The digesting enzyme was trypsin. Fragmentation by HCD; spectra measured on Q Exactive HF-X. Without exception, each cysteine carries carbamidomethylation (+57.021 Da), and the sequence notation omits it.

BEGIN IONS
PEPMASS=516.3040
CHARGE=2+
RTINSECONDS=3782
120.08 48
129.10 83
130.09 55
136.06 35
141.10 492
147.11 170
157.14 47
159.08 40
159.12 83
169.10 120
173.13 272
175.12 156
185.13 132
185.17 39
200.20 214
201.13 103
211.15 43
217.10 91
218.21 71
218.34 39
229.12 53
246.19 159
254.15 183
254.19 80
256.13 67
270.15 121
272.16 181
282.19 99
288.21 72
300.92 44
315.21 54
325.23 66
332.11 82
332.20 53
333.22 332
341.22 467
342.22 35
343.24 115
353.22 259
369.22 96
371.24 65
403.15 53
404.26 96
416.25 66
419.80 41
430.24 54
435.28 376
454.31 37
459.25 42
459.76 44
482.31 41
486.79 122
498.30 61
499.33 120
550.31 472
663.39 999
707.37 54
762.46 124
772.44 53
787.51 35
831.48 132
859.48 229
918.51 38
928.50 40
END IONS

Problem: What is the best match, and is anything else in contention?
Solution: {"SLS(-h2o)VLDFLR": 0.90}

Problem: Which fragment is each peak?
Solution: 663.39 y5, 550.31 y4, 341.22 a4, 435.28 y3, 173.13 a2, 175.12 y1, 831.48 y7, 762.46 y6, 270.15 b3, 201.13 b2, 282.19 int LS(-h2o)V, 369.22 b4, 288.21 y2, 416.25 y7^2, 332.20 y5^2, 120.08 F immonium, 482.31 b5

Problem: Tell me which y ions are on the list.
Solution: y1, y2, y3, y4, y5, y6 and y7.